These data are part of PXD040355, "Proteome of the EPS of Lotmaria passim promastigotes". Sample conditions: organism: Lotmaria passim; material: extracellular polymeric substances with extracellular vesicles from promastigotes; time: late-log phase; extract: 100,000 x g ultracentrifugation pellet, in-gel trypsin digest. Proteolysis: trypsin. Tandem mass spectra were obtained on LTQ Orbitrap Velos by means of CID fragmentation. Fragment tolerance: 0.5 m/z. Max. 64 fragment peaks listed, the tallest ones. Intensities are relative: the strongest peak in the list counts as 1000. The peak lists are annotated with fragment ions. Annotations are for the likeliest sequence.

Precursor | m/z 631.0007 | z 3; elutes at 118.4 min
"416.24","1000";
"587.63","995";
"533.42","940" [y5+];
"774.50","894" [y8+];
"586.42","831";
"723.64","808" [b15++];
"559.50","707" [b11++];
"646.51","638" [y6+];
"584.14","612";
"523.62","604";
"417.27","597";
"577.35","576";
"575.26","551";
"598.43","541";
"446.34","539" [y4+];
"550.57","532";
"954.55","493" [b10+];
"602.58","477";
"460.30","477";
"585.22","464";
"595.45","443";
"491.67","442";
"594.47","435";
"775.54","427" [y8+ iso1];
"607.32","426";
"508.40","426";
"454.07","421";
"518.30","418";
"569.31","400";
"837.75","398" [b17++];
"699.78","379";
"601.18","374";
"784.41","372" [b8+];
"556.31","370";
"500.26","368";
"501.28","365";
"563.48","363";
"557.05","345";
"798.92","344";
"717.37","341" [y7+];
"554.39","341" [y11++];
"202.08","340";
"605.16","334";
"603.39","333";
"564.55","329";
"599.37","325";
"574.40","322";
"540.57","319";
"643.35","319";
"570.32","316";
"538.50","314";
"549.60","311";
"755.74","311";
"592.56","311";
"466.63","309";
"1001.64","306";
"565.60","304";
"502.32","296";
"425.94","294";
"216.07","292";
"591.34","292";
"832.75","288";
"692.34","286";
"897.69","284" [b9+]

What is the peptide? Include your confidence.
AGELNVAEIGYGALSDLAK
Est. probability: 0.99

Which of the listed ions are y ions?
y4, y5, y6, y7, y8 and y11.

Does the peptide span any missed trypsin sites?
Zero missed sites.

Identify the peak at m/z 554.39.
The ion at m/z 554.39 is y11++, corresponding to the last 11 residues (IGYGALSDLAK), charge 2+.

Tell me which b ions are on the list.
b8, b9, b10, b11, b15 and b17.